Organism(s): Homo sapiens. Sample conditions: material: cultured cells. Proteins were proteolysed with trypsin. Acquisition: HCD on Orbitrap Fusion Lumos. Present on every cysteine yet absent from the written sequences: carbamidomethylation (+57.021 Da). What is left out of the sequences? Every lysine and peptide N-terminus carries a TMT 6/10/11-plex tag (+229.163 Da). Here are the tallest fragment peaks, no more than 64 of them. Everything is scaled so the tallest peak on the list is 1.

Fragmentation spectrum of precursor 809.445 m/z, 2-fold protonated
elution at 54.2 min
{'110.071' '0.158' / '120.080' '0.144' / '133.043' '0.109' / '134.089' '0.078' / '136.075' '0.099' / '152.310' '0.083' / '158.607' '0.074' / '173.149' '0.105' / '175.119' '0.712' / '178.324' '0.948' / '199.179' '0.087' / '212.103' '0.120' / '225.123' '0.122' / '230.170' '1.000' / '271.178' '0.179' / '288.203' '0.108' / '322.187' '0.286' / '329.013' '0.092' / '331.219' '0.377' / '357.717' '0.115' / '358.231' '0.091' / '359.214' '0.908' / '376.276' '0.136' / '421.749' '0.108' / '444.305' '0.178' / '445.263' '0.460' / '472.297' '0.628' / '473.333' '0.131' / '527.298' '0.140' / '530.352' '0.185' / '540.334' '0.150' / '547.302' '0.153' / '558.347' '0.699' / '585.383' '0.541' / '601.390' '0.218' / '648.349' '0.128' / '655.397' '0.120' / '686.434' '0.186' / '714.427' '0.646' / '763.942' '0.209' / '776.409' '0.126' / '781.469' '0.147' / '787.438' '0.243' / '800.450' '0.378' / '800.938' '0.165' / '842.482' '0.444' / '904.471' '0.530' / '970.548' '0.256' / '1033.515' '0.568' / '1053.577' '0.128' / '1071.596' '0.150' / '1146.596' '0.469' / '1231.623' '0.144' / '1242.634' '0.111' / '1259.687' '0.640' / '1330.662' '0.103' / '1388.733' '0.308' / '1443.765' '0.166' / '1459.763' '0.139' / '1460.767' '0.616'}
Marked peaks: y1 175.119; y2 288.203; y4 547.302; y5 648.349; y6 776.409; y7 904.471; y8 1033.515; y9 1146.596; y10 1259.687; b1 359.214; b2 472.297; b3 585.383; b4 714.427; b5 842.482; b6 970.548; b7 1071.596; b8 1231.623; b10 1443.765; y2-NH3 271.178; b7-H2O 1053.577; a1 331.219; a2 444.305; a4 686.434; prec-H2O²⁺ 800.450; prec-NH3²⁺ 800.938; imm(C(cam)) 133.043; cleaved tag 230.170
Call: ELLEQQTCVLR
P(correct): 99%
Modifications: only the fixed ones | Chemical formula: C66[13C]4H121N18[15N]O22S | Share of listed intensity explained: 59% | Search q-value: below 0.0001 | Precursor neutral mass: 1616.875 Da